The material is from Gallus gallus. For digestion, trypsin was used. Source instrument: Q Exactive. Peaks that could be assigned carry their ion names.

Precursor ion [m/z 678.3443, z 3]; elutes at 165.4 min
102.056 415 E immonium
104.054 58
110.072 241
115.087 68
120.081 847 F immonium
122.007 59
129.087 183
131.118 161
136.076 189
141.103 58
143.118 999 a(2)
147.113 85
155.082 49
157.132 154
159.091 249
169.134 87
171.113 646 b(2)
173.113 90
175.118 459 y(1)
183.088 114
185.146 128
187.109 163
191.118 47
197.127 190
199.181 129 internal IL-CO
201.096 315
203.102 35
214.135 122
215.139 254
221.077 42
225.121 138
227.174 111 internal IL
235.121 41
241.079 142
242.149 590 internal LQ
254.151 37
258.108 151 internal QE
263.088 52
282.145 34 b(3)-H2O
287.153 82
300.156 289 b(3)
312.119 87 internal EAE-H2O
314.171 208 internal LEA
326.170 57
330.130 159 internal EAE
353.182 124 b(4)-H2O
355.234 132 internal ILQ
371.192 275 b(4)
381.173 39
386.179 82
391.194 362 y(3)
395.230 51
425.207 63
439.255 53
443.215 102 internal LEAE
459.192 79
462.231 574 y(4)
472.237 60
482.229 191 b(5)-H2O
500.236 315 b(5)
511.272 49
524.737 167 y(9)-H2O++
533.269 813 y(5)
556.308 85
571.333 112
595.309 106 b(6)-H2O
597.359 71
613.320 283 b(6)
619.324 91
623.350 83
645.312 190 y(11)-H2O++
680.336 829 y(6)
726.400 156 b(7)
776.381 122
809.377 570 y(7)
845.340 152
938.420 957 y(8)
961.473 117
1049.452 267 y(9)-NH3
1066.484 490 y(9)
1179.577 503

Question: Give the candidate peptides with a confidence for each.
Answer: GLEAEILQLQEEFAASER (99%)

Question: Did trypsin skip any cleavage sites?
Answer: No site was missed.

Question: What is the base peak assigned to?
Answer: The signal at m/z 143.118 is annotated a(2): the first 2 residues (GL), charge 1+, minus CO.

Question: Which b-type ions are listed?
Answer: b2, b3, b4, b5, b6 and b7.

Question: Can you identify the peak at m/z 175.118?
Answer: Ion: y(1). m/z: 175.118. Corresponds to the last residue (R), charge 1+.